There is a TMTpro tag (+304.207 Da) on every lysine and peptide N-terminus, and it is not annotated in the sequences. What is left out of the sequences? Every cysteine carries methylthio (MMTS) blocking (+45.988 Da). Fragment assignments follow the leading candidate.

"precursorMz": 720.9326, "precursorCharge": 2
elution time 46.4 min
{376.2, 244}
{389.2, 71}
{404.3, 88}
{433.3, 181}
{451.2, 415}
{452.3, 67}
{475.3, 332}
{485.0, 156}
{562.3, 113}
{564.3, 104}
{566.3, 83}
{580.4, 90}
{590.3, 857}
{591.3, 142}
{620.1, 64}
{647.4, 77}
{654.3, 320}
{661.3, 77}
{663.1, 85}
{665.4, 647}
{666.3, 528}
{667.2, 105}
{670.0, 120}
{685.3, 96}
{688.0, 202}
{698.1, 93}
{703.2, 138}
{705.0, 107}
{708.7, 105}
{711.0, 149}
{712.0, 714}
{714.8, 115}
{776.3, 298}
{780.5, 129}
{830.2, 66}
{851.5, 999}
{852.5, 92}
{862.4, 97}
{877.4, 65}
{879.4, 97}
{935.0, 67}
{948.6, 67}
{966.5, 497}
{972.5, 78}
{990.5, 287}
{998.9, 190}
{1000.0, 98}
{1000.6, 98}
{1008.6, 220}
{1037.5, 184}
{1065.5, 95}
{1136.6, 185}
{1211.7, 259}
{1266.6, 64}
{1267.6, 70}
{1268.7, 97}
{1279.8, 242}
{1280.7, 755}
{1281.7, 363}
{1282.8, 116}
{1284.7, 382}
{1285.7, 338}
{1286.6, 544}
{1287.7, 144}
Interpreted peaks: 451.2 = y1 +K | 564.3 = y2 +L | 665.4 = y3 +T | 780.5 = y4 +D | 879.4 = y5 +V | 1008.6 = y6 +E | 433.3 = b1 +Q | 562.3 = b2 +E | 661.3 = b3 +V | 776.3 = b4 +D | 877.4 = b5 +T | 990.5 = b6 +L | 647.4 = y3-H2O | 972.5 = b6-H2O | 712.0 = precursor-H2O++ | 452.3 = y1 iso1
Peptide: QEVDTLK (99%)
Mods: only the fixed ones
Precursor error: +1.8 ppm
Intensity explained: 26%
Taxon: Homo sapiens
Measured neutral mass: 1439.851 Da
Order not fixed by the main ion series: none

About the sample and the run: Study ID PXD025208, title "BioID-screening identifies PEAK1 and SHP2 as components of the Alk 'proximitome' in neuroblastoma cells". In terms of species, the sample is from Homo sapiens. Experimental condition: strain: neuroblastoma cell line expressing inducible ALK-BirA*; material: cells; extract: streptavidin pull-down of biotinylated proteins. The sample was digested using trypsin. MS/MS on Orbitrap Fusion Lumos, fragmentation by CID. Fragment m/z values are accurate only to about 0.5.